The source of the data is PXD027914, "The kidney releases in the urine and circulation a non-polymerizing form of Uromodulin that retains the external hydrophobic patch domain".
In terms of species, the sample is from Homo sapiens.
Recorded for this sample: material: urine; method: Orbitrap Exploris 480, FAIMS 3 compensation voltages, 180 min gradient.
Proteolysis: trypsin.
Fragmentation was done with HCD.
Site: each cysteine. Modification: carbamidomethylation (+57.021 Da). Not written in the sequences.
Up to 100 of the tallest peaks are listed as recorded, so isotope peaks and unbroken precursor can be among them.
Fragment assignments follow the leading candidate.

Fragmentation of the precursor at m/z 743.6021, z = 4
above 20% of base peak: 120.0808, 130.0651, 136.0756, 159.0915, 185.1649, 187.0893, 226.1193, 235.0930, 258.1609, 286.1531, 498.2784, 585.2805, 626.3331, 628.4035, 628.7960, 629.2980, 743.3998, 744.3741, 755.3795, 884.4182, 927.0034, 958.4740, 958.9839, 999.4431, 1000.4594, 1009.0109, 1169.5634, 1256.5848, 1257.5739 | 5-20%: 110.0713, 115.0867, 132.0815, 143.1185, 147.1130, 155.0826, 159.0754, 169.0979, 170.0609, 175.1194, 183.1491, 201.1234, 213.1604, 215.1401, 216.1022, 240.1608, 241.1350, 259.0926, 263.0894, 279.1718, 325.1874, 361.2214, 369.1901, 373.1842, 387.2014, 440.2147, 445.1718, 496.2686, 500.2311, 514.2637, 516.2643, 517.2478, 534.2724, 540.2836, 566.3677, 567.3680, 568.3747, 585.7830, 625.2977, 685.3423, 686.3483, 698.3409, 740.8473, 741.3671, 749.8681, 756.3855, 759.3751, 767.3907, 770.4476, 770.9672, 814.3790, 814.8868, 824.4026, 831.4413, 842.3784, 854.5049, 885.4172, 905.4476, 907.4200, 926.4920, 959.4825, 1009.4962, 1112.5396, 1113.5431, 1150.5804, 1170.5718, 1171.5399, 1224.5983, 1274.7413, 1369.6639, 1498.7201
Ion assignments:
- y(1), 175.1194
- y(3), 361.2214
- y(4), 498.2784
- y(5), 626.3331
- y(6), 755.3795
- y(7), 884.4182
- y(8), 999.4431
- y(8)++, 500.2311
- y(9), 1112.5396
- y(10), 1169.5634
- y(10)++, 585.2805
- y(11), 1256.5848
- y(11)++, 628.7960
- y(12), 1369.6639
- y(12)++, 685.3423
- y(13), 1498.7201
- y(13)++, 749.8681
- y(14)++, 814.3790
- y(15)++, 907.4200
- b(2), 286.1531
- b(3), 387.2014
- b(4), 534.2724
- b(6), 759.3751
- y(13)-H2O++, 740.8473
- b(3)-H2O, 369.1901
- b(4)-H2O, 516.2643
- b(6)-H2O, 741.3671
- a(2), 258.1609
- internal-VT, 201.1234
- internal-PQ, 226.1193
- internal-EE, 259.0926
- internal-PQV, 325.1874
- internal-FPQ, 373.1842
- internal-PQVD, 440.2147
- internal-WEE, 445.1718
- internal-PQVDGQ, 625.2977
- imm. H, 110.0713
- imm. F, 120.0808
- imm. W, 159.0915
- y(10)++ 13C, 585.7830
- y(11)++ 13C, 629.2980
- y(6) 13C, 756.3855
- y(14)++ 13C, 814.8868
- y(7) 13C, 885.4172
- y(9) 13C, 1113.5431
- y(10) 13C, 1170.5718
Proposed sequence: WVTFPQVDGQWEELSGLDEEQHSVR (99%)
Modifications: none
Backbone bonds with an ion: 18 of 24
Protein's organism: Homo sapiens
Measured neutral mass: 2970.379 Da